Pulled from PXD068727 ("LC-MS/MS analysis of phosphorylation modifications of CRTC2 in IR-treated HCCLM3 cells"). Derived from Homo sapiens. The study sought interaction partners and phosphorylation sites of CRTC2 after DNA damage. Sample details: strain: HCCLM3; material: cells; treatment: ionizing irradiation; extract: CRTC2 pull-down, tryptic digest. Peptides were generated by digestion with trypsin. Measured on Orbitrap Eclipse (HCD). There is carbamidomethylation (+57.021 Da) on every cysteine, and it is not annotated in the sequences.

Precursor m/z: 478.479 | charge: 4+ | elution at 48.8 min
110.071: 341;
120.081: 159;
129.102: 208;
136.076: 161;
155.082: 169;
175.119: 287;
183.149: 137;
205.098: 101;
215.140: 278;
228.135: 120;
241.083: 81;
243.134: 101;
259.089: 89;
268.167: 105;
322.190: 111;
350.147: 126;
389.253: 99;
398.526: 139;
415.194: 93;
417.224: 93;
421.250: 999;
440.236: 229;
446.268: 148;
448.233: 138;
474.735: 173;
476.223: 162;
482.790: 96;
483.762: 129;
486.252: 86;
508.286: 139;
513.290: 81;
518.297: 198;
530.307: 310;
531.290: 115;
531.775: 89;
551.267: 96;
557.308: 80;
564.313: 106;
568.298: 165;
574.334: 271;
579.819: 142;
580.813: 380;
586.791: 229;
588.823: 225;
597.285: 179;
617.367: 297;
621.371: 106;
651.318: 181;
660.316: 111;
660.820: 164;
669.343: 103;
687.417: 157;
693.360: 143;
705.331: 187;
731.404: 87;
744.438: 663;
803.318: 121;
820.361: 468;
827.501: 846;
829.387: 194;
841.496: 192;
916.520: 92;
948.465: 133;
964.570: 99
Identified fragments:
* 175.12 = y1 +R
* 440.24 = y3 +QH
* 568.30 = y4 +Q
* 669.34 = y5 +T
* 829.39 = y6 +C
* 415.19 = y6++
* 597.29 = y9++ +HNL
* 398.53 = y9+++
* 551.27 = y4-NH3
* 476.22 = b8-H2O++
* 110.07 = H immonium
* 120.08 = F immonium
Peptide: QAEELFHNLCTQQHR (confidence 90%)
Chemical formula: C80H123N27O26S
Calculated monoisotopic mass: 1909.8853 Da
Intensity explained: 17%
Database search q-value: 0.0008
Protein's organism: Homo sapiens
Probably mixed in: KHLEINPDHPIVETLR/4 at m/z 478.52, with y3 389.25, b4 508.29, y4 518.30, y5 617.37, b5 621.37, y7 827.50